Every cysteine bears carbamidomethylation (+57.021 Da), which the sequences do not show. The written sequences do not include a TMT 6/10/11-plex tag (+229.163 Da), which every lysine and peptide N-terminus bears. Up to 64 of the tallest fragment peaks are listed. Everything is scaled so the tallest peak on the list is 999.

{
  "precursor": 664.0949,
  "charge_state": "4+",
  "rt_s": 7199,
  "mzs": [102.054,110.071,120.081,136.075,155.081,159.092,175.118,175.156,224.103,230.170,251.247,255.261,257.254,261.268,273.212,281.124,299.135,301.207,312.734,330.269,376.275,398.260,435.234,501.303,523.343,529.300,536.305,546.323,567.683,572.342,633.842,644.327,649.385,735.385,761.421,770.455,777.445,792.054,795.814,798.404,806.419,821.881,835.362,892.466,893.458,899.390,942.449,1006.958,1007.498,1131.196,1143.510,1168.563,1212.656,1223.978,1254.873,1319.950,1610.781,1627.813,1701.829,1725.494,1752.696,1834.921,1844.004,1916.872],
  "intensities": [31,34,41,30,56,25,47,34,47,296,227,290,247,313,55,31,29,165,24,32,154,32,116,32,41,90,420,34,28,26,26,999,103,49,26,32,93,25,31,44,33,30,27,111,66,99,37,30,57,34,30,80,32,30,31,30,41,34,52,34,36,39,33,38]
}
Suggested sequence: APMDPGSGEAFKDDQICK
How sure: 99%
Elemental formula: C106[13C]12H188N25[15N]3O36S2
Calculated monoisotopic mass: 2652.3496 Da
Mass error: +0.3 ppm
Intensity explained: 54%
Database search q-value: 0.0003
Source protein: DJ-1/PfpI domain-containing protein (MGAL_10B009790, A0A8B6DHR2)
Protein positions: 71-88
Organism: Mytilus galloprovincialis
Order taken from the database: P5-G6, S7-G8, E9-K12
Peak annotations:
immonium E: 102.054
immonium F: 120.081
int PG: 155.081
tag ion: 230.170
a1+: 273.212
int PGSG: 299.135
b1+: 301.207
y1+: 376.275
b2+: 398.260
a3+: 501.303
b3+: 529.300
y2+: 536.305
b4+: 644.327
y3+: 649.385
int FKDD: 735.385
y4+: 777.445
b6+: 798.404
y5+: 892.466
b8+: 942.449
y6+: 1007.498
y17-NH3++: 1168.563

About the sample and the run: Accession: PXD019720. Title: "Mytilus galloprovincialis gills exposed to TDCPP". This sample is of Mytilus galloprovincialis origin. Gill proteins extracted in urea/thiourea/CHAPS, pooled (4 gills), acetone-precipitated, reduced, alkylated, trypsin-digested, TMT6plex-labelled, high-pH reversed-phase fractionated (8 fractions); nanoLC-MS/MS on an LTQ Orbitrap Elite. Sample details: run type: fraction series; material: gills; mixed conditions: control, solvent control (acetone) and TDCPP 10 µg/L at 7 and 28 days; extract: high pH reversed-phase peptide fraction; fraction: fraction 4. The proteins had been digested by trypsin. Spectrometer: LTQ Orbitrap Elite.